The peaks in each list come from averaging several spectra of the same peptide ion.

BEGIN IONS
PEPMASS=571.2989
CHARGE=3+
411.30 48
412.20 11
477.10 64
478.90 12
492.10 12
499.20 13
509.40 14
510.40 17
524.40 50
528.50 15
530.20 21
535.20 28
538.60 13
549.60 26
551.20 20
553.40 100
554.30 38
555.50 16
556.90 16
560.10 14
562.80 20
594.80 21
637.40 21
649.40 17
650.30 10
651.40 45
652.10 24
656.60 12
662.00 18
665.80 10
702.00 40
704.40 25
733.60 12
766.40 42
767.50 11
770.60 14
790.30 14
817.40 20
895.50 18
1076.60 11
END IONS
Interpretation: VQM(ox)LSELEEIITYK
ID confidence: 0.90
Not ruled out: none
PTMs: oxidation on M3
Theoretical neutral mass: 1710.8750 Da
Matched intensity: 38%
Source protein: Serine/threonine-protein kinase tor2 (tor2, Q9Y7K2)
Taxon: Schizosaccharomyces pombe
Residues the ladder does not order: V1-E6, Y13-K14
What each peak is:
411.30 → y3
412.20 → y3+i
524.40 → y4
538.60 → b9^2
594.80 → b10^2
637.40 → y5
651.40 → b11^2
702.00 → b12^2
704.40 → b6
766.40 → y6
767.50 → y6+i
817.40 → b7
895.50 → y7

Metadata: The sample derives from Schizosaccharomyces pombe. How were the ions fragmented? By CID. Expect fragment mass errors of up to 0.5 m/z.